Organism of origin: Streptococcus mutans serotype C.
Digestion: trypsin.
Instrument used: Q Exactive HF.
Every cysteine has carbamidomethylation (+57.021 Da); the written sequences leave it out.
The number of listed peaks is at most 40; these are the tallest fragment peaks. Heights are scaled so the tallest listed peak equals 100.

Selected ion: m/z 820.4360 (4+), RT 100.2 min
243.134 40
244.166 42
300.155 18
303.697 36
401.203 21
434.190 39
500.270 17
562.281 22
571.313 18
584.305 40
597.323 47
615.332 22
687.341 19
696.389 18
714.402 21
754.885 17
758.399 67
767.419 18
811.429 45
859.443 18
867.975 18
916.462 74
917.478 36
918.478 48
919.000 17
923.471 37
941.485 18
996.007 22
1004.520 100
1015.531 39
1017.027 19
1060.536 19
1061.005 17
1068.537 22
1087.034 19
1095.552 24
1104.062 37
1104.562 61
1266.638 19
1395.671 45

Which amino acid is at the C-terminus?
Lysine (K).

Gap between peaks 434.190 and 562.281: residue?
The separation is 128.091, consistent with lysine (K) at residue mass 128.095.

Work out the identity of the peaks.
mz,ion
1004.520,y19(2+)
916.462,y9
758.399,y7
1104.562,y21(2+) iso1
918.478,y17(2+)
597.323,b6-H2O
1395.671,y13
811.429,y15(2+)
243.134,int EL
434.190,y4
1015.531,y10
1104.062,y21(2+)
1095.552,y21-NH3(2+)
996.007,y19-NH3(2+)
1068.537,y20(2+)
615.332,b6
562.281,y5
401.203,int LTGE
714.402,b7
1266.638,y12
867.975,y16(2+)
941.485,b10-H2O
696.389,b7-H2O
859.443,y8
300.155,int GEL
767.419,b8-H2O
754.885,y14(2+)

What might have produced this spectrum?
TLTGELVASSLAQGDTILIENHVGTPVKDDGK, probability 0.99